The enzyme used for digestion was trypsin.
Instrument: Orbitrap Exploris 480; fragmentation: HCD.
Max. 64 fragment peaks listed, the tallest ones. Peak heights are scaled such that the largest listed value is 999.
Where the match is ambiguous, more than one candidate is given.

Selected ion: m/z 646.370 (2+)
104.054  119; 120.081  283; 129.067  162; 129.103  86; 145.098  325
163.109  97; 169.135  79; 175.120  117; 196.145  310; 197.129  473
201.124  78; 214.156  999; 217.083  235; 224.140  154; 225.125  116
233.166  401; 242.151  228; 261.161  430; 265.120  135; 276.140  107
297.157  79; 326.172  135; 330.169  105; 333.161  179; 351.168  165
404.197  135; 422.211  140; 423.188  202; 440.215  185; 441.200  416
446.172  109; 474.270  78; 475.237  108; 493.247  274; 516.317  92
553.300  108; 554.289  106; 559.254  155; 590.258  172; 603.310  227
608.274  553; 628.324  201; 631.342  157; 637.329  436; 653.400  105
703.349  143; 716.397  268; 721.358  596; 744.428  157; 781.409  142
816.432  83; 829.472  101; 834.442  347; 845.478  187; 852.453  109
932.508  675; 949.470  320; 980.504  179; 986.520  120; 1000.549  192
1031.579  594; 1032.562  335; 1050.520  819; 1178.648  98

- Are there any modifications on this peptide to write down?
  No.

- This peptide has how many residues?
  11 amino acid residues.

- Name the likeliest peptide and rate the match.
  IFVSTIDEVIR
Conf.: almost certain

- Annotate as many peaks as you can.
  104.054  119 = ?; 120.081  283 = imm(F); 129.067  162 = ?; 129.103  86 = ?; 145.098  325 = ?
163.109  97 = ?; 169.135  79 = ?; 175.120  117 = y1+; 196.145  310 = ?; 197.129  473 = ?
201.124  78 = ?; 214.156  999 = ?; 217.083  235 = ?; 224.140  154 = ?; 225.125  116 = ?
233.166  401 = a2+; 242.151  228 = ?; 261.161  430 = b2+; 265.120  135 = ?; 276.140  107 = ?
297.157  79 = ?; 326.172  135 = ?; 330.169  105 = internal-TID; 333.161  179 = ?; 351.168  165 = ?
404.197  135 = ?; 422.211  140 = ?; 423.188  202 = ?; 440.215  185 = ?; 441.200  416 = ?
446.172  109 = ?; 474.270  78 = ?; 475.237  108 = ?; 493.247  274 = ?; 516.317  92 = y4+
553.300  108 = ?; 554.289  106 = ?; 559.254  155 = ?; 590.258  172 = ?; 603.310  227 = ?
608.274  553 = ?; 628.324  201 = ?; 631.342  157 = y5+; 637.329  436 = ?; 653.400  105 = ?
703.349  143 = ?; 716.397  268 = ?; 721.358  596 = ?; 744.428  157 = y6+; 781.409  142 = ?
816.432  83 = ?; 829.472  101 = ?; 834.442  347 = ?; 845.478  187 = y7+; 852.453  109 = ?
932.508  675 = y8+; 949.470  320 = ?; 980.504  179 = ?; 986.520  120 = b9-H2O+; 1000.549  192 = ?
1031.579  594 = y9+; 1032.562  335 = ?; 1050.520  819 = ?; 1178.648  98 = y10+
Further peaks fit a co-eluting peptide: QITDLLDAAGM[Oxidation]K/2 at m/z 646.33, with b2+ 242.15, y3+ 351.17, y4+ 422.21, y5+ 493.25, y6+ 608.27, y7+ 721.36, y8+ 834.44, y9+ 949.47, y10+ 1050.52